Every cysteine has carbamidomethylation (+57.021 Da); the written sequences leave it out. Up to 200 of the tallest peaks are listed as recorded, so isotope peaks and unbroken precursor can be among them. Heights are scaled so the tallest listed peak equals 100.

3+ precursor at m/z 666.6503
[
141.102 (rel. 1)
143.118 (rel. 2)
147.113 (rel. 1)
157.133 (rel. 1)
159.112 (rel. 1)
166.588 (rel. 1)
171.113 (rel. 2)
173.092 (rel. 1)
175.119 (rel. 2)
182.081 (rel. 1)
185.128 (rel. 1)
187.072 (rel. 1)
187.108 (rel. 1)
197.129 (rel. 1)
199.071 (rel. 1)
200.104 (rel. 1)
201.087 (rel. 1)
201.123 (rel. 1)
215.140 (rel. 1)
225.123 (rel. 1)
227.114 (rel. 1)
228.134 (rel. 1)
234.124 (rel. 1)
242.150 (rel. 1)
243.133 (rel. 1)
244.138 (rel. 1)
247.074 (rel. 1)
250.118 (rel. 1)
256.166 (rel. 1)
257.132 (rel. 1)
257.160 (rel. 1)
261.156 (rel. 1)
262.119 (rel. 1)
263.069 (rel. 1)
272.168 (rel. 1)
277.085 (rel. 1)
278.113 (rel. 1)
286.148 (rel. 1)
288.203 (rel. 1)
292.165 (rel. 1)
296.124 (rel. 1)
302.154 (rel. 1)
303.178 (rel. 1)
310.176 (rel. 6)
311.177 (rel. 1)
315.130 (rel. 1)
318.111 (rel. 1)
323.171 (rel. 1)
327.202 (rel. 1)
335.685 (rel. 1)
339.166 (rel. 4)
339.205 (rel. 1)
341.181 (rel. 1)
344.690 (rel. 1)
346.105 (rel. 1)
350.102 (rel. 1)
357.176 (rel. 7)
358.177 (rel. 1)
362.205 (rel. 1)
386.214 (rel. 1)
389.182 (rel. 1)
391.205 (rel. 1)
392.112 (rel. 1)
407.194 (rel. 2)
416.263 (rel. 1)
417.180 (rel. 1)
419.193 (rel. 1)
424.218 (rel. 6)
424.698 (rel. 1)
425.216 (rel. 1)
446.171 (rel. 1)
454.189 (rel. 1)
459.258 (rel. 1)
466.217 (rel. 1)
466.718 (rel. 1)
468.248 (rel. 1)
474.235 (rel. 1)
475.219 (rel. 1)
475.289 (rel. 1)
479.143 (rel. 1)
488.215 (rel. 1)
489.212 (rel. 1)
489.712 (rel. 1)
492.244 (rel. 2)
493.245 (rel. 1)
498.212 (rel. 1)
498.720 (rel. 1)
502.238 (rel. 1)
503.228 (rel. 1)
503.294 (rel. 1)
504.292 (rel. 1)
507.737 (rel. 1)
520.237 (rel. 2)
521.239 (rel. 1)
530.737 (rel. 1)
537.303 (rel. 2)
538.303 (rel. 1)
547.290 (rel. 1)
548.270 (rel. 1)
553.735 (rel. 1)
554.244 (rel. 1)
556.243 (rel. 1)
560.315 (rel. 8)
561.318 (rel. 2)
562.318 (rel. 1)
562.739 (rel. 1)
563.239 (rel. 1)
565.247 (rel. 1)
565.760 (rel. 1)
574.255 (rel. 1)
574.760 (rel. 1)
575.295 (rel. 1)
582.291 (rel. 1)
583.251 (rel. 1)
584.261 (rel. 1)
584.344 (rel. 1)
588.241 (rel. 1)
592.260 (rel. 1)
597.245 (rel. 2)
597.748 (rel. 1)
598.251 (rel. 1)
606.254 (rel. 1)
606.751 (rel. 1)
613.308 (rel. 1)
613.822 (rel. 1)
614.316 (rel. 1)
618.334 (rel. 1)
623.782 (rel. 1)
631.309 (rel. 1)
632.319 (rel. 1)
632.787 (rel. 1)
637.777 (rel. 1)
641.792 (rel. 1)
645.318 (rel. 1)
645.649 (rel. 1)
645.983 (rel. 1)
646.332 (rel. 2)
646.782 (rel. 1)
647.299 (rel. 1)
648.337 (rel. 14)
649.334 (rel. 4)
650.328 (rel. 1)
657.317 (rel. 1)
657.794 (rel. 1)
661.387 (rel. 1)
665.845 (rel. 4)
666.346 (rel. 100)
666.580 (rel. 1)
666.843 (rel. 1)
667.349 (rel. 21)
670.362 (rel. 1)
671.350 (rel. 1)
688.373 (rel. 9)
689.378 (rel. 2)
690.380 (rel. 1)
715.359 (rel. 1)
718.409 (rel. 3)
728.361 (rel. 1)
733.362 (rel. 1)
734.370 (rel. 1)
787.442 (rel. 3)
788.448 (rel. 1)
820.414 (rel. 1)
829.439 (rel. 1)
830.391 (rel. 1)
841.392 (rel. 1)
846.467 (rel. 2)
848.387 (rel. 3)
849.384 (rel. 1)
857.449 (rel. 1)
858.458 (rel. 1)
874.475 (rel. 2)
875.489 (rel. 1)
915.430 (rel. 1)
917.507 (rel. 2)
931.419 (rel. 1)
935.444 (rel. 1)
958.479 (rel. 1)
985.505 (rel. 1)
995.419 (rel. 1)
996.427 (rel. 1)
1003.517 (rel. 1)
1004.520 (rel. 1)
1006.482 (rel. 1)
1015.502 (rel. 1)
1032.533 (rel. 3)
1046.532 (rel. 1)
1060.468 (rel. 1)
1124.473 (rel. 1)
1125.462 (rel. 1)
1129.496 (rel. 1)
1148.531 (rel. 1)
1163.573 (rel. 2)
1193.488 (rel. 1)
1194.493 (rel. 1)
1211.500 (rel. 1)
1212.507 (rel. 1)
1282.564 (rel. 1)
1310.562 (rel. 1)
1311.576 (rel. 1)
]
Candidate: SRFPSASDM(ox)ESVQGSIQR [0.99]
Molecular formula: C81H132N26O31S; Explained intensity: 21%; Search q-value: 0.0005; Specificity: one end was not made by the enzyme; Order not shown by the fragments: S1-F3, P4-S5
Peak annotations:
- y6, 688.373
- y5, 560.315
- y7, 787.442
- b8, 848.387
- y8, 874.475
- y6 M+1, 689.378
- y1, 175.119
- b6, 646.332
- b11-H2O++, 597.245
- y5 M+1, 561.318
- y6-NH3, 671.350
- b3, 391.205
- y9, 1003.517
- b7, 733.362
- y2, 303.178
- b11-H2O, 1193.488
- y4, 503.294
- b8 M+1, 849.384
- b11, 1211.500
- b11++, 606.254
- y7 M+1, 788.448
- b9, 995.419
- b9++, 498.212
- y6-H2O++, 335.685
- y3, 416.263
- b12, 1310.562
- b10, 1124.473
- b5, 575.295
- b10++, 562.739
- b8++, 424.698
- b11-H2O++ M+1, 597.748
- y6-H2O, 670.362
- b12-H2O++, 646.782
- b2-NH3, 227.114
- parent-CH4SO+++, 645.318
- b10++ M+1, 563.239
- b10-H2O++, 553.735
- a6, 618.334
- b11-H2O M+1, 1194.493
- b9-H2O++, 489.212
- b11-H2O++ M+2, 598.251
- b9-H2O++ M+1, 489.712
- b7 M+1, 734.370
- y6++, 344.690
- y9-H2O, 985.505
- b12 M+1, 1311.576
- y8-NH3, 857.449
- b7-H2O, 715.359
- b11 M+1, 1212.507
- y9 M+1, 1004.520
- y6 M+2, 690.380
- internal-DM(ox)E, 392.112
- b9 M+1, 996.427
- b11++ M+1, 606.751
- parent-CH4SO+++ M+1, 645.649
- y2-NH3, 286.148
- b10-CH4SO, 1060.468
- internal-SDM(ox), 350.102
- internal-SDM(ox)E, 479.143
- parent-CH4SO+++ M+2, 645.983
- y5 M+2, 562.318

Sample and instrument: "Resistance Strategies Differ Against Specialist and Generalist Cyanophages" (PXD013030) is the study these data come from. Experimental condition: organism: Synechococcus; treatment: cyanophage infection. Digestion of the proteins employed trypsin. Spectra were recorded on Q Exactive using HCD fragmentation.